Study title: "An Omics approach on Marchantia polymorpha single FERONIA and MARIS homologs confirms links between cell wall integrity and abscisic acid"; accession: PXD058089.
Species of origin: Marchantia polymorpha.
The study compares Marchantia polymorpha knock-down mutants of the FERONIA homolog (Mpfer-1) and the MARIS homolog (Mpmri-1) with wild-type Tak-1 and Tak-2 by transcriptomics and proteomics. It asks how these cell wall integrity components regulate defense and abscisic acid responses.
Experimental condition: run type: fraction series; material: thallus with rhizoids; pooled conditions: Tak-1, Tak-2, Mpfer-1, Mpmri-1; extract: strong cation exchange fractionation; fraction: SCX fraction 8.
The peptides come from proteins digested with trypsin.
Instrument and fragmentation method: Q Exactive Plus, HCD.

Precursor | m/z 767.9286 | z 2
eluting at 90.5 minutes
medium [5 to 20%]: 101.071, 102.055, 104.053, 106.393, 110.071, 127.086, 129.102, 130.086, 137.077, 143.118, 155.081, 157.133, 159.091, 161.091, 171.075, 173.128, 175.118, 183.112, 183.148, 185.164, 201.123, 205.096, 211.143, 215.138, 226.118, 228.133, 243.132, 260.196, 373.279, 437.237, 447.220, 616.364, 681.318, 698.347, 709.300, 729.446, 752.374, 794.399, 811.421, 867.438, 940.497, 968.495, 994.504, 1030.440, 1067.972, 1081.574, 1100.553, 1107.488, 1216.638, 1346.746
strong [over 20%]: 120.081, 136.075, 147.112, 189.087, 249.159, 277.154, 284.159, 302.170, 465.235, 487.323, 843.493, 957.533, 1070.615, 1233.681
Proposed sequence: TSIYINNLENLLK - confident
Monoisotopic mass: 1533.8403 Da | Cleavages seen: 11 of 12 | Protein: Putative protein TIC 214 N-terminal part (TIC214, P12221) | Location: 980-992 | Precursor neutral mass: 1533.843 Da
Marked peaks: {"y8": 957.533, "b3-18": 284.159, "y10": 1233.681, "y9": 1070.615, "imm. Y": 136.075, "b3": 302.170, "internal IY-28": 249.159, "b2": 189.087, "y1": 147.112, "b4": 465.235, "internal IY": 277.154, "y7": 843.493, "y4": 487.323, "y1-18": 129.102, "y5": 616.364, "internal SI": 201.123, "a2": 161.091, "y6": 729.446, "y2": 260.196, "a4": 437.237, "y1-17": 130.086, "y8-17": 940.497, "b2-18": 171.075, "internal IN": 228.133, "imm. E": 102.055, "b4-18": 447.220, "internal SI-28": 173.128, "y3": 373.279, "internal SI-18": 183.112, "imm. Y M+1": 137.077, "internal LE-28": 215.138, "internal LE": 243.132}